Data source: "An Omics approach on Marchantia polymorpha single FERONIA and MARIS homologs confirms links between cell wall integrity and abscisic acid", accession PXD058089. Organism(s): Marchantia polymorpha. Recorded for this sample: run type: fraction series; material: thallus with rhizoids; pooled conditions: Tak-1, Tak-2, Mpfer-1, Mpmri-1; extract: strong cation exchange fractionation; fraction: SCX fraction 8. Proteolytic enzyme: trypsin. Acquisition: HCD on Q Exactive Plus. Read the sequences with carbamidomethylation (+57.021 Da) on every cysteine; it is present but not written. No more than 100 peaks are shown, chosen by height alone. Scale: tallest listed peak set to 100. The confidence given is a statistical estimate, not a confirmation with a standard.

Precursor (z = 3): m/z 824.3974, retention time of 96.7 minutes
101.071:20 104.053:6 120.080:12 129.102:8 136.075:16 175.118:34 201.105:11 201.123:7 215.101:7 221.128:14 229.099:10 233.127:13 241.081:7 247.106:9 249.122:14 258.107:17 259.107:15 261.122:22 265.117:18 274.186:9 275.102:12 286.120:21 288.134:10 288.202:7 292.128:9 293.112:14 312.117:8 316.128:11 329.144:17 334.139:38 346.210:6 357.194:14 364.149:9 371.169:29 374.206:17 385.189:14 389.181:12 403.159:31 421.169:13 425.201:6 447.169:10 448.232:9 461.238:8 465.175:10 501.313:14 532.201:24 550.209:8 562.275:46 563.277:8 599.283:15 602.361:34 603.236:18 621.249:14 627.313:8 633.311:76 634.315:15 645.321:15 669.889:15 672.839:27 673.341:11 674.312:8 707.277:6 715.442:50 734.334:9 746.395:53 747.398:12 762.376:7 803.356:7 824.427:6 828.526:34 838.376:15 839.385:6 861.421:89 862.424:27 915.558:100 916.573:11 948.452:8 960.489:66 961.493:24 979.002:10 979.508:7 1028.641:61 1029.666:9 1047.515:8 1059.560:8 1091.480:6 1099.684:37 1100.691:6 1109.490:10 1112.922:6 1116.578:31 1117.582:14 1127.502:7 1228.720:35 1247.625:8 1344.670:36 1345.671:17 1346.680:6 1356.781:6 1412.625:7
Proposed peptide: EFGMPYISTTPMGVVDIANCIR
Match probability: 99%
PTMs: only the fixed ones
Error: +0.4 ppm
Cleavages seen: 15 of 21
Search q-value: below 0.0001
Protein match: Light-independent protochlorophyllide reductase subunit B (chlB, A0A2Z6DT28)
Location: 236-257
Species: Marchantia polymorpha
Neutral mass: 2470.170 Da
Fragment matches: y(1) (175.118), y(2) (288.202), y(3) (448.232), y(4) (562.275), y(5) (633.311), y(6) (746.395), y(7) (861.421), y(8) (960.489), y(9) (1059.560), y(10) (1116.578), y(11) (1247.625), y(12) (1344.670), y(12) 2+ (672.839), b(3) (334.139), b(4) (465.175), b(7) (838.376), b(10) (1127.502), b(13) (1412.625), b(2)-H2O (259.107), b(3)-H2O (316.128), b(4)-H2O (447.169), b(6)-H2O (707.277), b(10)-H2O (1109.490), a(2) (249.122), int(GMP) (286.120), int(MGV) (288.134), int(PYI) (374.206), int(PMGV) (385.189), int(PYIS) (461.238), int(PMGVVD) (599.283), imm(M) (104.053), imm(F) (120.080), imm(Y) (136.075), y(4) isotope (563.277), y(5) isotope (634.315), y(12) 2+ isotope (673.341), y(6) isotope (747.398), b(7) isotope (839.385), y(7) isotope (862.424), y(8) isotope (961.493), y(10) isotope (1117.582), y(12) isotope (1345.671), y(12) 2nd isotope (1346.680)
Likely also present: EYQEALSLLTNLVR, 2+, precursor 824.95. Ions: y(2) (274.186), b(2) (293.112), b(3) (421.169), y(4) (501.313), b(4) (550.209), y(5) (602.361), b(5) (621.249), y(6) (715.442), b(6) (734.334), y(7) (828.526), y(8) (915.558), y(9) (1028.641), y(10) (1099.684), y(11) (1228.720), y(12) (1356.781)